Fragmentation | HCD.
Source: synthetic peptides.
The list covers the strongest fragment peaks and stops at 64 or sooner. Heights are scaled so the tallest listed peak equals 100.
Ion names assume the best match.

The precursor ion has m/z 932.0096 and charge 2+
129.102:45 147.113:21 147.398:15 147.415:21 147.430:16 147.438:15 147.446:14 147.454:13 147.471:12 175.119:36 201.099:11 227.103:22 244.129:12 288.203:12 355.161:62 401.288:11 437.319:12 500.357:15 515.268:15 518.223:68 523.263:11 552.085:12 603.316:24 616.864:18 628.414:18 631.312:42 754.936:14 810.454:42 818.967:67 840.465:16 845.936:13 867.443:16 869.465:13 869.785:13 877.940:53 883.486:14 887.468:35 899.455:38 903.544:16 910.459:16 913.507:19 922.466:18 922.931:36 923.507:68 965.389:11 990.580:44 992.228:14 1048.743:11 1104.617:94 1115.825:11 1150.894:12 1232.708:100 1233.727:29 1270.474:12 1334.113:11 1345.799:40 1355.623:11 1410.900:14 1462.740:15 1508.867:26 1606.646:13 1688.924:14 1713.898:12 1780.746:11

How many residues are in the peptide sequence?
The peptide is 15 residues long.

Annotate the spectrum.
175.119 y1 | 288.203 y2 | 401.288 y3 | 500.357 y4 | 628.414 y5 | 903.544 y7 | 990.580 y8 | 1104.617 y9 | 1232.708 y10 | 616.864 y10(2+) | 1345.799 y11 | 1508.867 y12 | 754.936 y12(2+) | 818.967 y13(2+) | 883.486 y14(2+) | 227.103 b2 | 355.161 b3 | 518.223 b4 | 631.312 b5 | 1462.740 b12 | 1688.924 b14 | 810.454 y13-17(2+) | 603.316 a5 | 923.507 parent-17(2+)

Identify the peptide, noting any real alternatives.
PEQYIKNSFQQVILR
Conf.: 0.99

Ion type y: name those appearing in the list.
y1, y2, y3, y4, y5, y7, y8, y9, y10, y11, y12, y13 and y14.

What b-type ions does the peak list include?
b2, b3, b4, b5, b12 and b14.